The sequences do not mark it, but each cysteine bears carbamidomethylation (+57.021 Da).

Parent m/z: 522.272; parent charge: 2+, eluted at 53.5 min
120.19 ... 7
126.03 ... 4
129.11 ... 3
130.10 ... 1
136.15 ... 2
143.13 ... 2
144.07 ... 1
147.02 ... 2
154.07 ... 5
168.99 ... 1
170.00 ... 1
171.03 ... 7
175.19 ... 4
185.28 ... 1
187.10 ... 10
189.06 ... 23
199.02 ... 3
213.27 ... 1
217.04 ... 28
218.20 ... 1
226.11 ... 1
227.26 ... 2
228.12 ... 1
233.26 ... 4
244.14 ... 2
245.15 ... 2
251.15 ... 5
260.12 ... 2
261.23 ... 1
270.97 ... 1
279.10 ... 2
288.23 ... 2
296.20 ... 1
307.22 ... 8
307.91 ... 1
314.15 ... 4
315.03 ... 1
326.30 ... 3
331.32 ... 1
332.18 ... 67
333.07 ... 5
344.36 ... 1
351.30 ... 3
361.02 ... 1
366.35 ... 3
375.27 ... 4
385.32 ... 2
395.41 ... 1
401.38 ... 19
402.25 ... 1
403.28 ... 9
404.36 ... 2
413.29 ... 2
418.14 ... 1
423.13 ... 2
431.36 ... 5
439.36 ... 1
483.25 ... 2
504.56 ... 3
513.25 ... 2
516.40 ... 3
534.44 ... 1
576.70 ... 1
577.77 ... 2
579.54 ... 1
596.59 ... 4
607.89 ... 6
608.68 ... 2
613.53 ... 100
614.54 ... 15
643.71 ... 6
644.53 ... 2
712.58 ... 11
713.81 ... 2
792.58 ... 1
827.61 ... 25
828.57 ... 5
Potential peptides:
1. SEDVPDLIR: 99%
PTMs: none | Chemical formula: C44H74N12O17 | Calculated monoisotopic mass: 1042.5295 Da | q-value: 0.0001 | Source protein: DNA-binding transcriptional regulator NtrC (glnG, A0A1S1P8H2) | Position in protein: 314-322 | Order taken from the database: S1-E2
What each peak is:
y1+: 175.19
y2+: 288.23
y3+: 401.38
y4+: 516.40
y5+: 613.53
y5++: 307.22
y6+: 712.58
y7+: 827.61
b2+: 217.04
b3+: 332.18
b4+: 431.36
b3-H2O+: 314.15
a2+: 189.06
a4+: 403.28
y3+ 13C: 402.25
y5+ 13C: 614.54
y7+ 13C: 828.57

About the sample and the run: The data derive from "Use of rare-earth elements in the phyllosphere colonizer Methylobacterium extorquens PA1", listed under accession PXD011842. This one is from Methylorubrum extorquens PA1. Conditions of this sample: strain: PA1; material: bacterial cells. Digestion of the proteins employed trypsin. Instrument: Orbitrap Fusion (fragmentation by HCD). MS2 resolution: low (0.5 m/z tolerance).